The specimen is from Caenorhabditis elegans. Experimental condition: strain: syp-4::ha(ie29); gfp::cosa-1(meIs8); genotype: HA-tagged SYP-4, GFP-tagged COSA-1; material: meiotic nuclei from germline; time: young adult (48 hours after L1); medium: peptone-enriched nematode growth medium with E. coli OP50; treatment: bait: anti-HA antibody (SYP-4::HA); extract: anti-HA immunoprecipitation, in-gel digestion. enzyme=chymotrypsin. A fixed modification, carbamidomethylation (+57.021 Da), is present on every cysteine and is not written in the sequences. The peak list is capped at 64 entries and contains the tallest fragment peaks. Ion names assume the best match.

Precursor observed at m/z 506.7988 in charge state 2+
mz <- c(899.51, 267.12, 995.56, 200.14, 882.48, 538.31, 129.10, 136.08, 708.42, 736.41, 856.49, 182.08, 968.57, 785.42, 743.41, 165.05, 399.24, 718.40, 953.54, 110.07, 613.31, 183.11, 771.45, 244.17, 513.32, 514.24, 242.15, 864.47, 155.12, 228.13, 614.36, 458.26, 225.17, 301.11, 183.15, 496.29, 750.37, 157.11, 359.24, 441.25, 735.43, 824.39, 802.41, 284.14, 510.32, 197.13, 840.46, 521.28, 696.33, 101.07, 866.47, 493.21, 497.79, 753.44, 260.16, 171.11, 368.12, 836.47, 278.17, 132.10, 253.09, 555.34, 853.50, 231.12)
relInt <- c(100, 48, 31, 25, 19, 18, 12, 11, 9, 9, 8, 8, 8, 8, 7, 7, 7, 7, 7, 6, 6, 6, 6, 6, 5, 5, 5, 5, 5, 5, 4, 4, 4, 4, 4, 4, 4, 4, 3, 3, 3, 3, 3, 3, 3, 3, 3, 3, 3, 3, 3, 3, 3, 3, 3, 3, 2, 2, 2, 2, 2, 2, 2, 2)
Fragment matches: none made
Candidate sequences: unknown